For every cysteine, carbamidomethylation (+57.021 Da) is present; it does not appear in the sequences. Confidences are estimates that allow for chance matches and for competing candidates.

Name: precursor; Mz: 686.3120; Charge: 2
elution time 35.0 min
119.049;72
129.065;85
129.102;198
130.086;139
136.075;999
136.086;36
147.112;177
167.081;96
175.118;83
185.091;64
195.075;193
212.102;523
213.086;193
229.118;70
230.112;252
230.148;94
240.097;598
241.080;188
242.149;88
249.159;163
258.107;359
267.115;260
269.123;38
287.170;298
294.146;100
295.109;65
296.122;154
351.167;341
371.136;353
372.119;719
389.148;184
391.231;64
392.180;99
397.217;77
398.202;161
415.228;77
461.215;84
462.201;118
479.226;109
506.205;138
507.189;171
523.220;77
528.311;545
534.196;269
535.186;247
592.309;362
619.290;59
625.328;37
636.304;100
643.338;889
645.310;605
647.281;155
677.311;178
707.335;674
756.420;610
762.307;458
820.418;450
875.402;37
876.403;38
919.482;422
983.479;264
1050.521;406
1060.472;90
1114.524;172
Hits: {"QEMYIDLQGM(+15.99)K": "99%"}
Modifications: oxidation on M10; Elemental formula: C58H94N14O20S2; Calculated monoisotopic mass: 1370.6210 Da; Intensity explained: 79%; Neutral mass: 1370.609 Da
Marked peaks:
mz,ion
129.102,y1-H2O
130.086,y1-NH3
136.075,Y immonium
147.112,y1
229.118,int ID
230.112,a2
230.148,y2-CH4SO
240.097,b2-H2O
241.080,b2-NH3
242.149,int LQ
258.107,b2
267.115,int MY-CO
287.170,y3-CH4SO
294.146,y2
295.109,int MY
351.167,y3
371.136,b3-H2O
372.119,b3-NH3
389.148,b3
392.180,int YID
415.228,y4-CH4SO
461.215,y4-H2O
462.201,y4-NH3
479.226,y4
523.220,int MYID
528.311,y5-CH4SO
534.196,b4-H2O
535.186,b4-NH3
592.309,y5
643.338,y6-CH4SO
647.281,b5-H2O
677.311,prec-H2O++
707.335,y6
756.420,y7-CH4SO
762.307,b6-H2O
820.418,y7
919.482,y8-CH4SO
983.479,y8
1050.521,y9-CH4SO
1060.472,b9-H2O
1114.524,y9

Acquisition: Organism of origin: Homo sapiens. Protease for the digest: trypsin. Precursors were fragmented using HCD.